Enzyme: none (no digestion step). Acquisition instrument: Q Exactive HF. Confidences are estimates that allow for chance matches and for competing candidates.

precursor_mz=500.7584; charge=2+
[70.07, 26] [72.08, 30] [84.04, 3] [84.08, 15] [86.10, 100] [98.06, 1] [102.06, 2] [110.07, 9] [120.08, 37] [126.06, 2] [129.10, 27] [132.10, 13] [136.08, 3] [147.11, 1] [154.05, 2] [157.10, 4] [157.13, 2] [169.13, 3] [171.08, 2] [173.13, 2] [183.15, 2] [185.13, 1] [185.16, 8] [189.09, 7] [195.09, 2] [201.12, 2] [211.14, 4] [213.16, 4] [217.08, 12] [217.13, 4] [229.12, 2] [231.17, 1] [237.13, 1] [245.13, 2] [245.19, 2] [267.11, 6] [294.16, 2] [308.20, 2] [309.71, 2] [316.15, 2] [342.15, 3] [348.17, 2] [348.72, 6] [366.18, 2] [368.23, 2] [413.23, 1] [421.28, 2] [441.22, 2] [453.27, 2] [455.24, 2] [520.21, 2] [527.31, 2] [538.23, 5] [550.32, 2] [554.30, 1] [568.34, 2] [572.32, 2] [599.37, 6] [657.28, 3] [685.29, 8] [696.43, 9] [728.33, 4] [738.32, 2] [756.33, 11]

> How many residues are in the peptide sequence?
The peptide has 9 residues.

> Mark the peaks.
imm. V (72.08), imm. E-H2O (84.04), imm. L/I (86.10), imm. E (102.06), imm. H (110.07), imm. F (120.08), VG-CO internal (129.10), y1 (132.10), VG internal (157.10), AI-CO internal (157.13), AI internal (185.13), EV-CO internal (201.12), EV internal (229.12), y2 (245.19), b2 (267.11), b3-H2O (348.17), b3 (366.18), b5-H2O (520.21), b5 (538.23), b6 (685.29), a7 (728.33), b7-H2O (738.32), b7 (756.33)

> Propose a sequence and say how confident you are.
HEVGDFAIL
Estimated confidence: 99%

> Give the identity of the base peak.
What appears at m/z 86.10 is imm. L/I, namely the immonium ion of leucine or isoleucine.

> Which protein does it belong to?
Zinc transporter SLC39A7 (SLC39A7, Q92504), residues 362 to 370 (other genes whose proteins hold it: 1).

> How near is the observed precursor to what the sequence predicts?
The calculated m/z is 500.7585, so the error is -0.3 ppm.